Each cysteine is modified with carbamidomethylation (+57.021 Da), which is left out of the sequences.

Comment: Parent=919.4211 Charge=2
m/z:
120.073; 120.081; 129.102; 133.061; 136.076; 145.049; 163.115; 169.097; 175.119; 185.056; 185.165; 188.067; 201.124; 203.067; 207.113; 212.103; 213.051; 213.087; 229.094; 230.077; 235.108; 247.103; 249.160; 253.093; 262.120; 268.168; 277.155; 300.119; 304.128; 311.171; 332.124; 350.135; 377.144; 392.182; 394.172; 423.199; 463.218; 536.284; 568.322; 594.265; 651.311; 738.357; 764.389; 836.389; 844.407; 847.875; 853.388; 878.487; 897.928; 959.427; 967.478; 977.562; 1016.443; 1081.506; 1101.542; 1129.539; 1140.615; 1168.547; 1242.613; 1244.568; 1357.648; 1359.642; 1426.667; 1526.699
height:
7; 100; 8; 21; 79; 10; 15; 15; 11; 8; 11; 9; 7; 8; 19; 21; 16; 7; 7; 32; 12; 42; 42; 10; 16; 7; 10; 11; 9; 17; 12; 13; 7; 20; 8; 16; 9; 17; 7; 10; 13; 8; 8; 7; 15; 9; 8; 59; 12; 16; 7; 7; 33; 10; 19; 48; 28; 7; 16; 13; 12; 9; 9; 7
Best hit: IYDAMLHDGLIDSFNN
ID confidence: firm
Alternative assignments: none
PTMs: none
Formula: C81H120N20O27S
Calculated monoisotopic mass: 1836.8352 Da
Precursor mass error: -4.1 ppm
Matched intensity: 61%
Bond coverage: 13 of 15
Explained peaks:
133.06 y1 +N
247.10 y2 +N
394.17 y3 +F
277.16 b2 +IY
392.18 b3 +D
463.22 b4 +A
594.27 b5 +M
844.41 b7 +LH
959.43 b8 +D
1016.44 b9 +G
1129.54 b10 +L
1242.61 b11 +I
1357.65 b12 +D
853.39 b15(2+) +SFN
229.09 y2-18
230.08 y2-17
377.14 y3-17
1426.67 b13-18
249.16 a2
1101.54 a10
185.06 internal-DS-18
203.07 internal-DS
207.11 internal-SF-28
235.11 internal-SF
253.09 internal-HD
262.12 internal-FN
350.14 internal-YDA
423.20 internal-LHDG
120.08 immonium F
136.08 immonium Y

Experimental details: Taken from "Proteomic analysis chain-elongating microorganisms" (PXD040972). Recorded for this sample: organism: Clostridium kluyveri-dominated enrichment culture; material: cell pellet; medium: mineral medium. The protein sample was treated with trypsin for digestion. For these measurements the instrument was Q Exactive and fragmentation was done by HCD.